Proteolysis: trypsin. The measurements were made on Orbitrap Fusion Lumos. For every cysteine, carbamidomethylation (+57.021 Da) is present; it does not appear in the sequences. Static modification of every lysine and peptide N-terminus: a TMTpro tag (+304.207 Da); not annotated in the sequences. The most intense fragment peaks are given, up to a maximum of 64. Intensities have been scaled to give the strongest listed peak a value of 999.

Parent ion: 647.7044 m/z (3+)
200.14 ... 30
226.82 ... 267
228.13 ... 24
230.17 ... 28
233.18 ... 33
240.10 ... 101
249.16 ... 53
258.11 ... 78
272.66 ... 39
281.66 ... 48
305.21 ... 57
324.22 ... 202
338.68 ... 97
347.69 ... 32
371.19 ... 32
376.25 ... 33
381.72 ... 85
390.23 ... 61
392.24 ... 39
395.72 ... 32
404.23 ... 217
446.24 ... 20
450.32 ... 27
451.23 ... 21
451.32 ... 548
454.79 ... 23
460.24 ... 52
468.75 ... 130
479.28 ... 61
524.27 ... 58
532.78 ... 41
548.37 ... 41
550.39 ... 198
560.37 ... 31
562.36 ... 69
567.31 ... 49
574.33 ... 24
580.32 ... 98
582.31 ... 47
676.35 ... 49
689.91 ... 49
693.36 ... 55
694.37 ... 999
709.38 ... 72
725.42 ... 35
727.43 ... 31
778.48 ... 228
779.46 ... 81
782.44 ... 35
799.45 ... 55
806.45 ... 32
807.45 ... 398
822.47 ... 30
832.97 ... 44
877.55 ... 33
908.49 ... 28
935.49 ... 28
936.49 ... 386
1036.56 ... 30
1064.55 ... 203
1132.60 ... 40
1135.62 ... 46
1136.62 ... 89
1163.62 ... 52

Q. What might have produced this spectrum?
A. SSTNIEQVMPVK
Certainty: 0.99

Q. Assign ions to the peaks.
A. [(200.14, "NI-CO internal"), (228.13, "NI internal"), (240.10, "EQ-H2O internal"), (258.11, "EQ internal"), (305.21, "intact tag"), (324.22, "y3(2+)"), (371.19, "IEQ internal"), (392.24, "b1"), (451.32, "y1"), (479.28, "b2"), (550.39, "y2"), (580.32, "b3"), (676.35, "b4-H2O"), (694.37, "b4"), (778.48, "y4"), (779.46, "a5"), (807.45, "b5"), (877.55, "y5"), (936.49, "b6"), (1036.56, "a7"), (1064.55, "b7"), (1163.62, "b8")]

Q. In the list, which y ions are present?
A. y1, y2, y3, y4 and y5.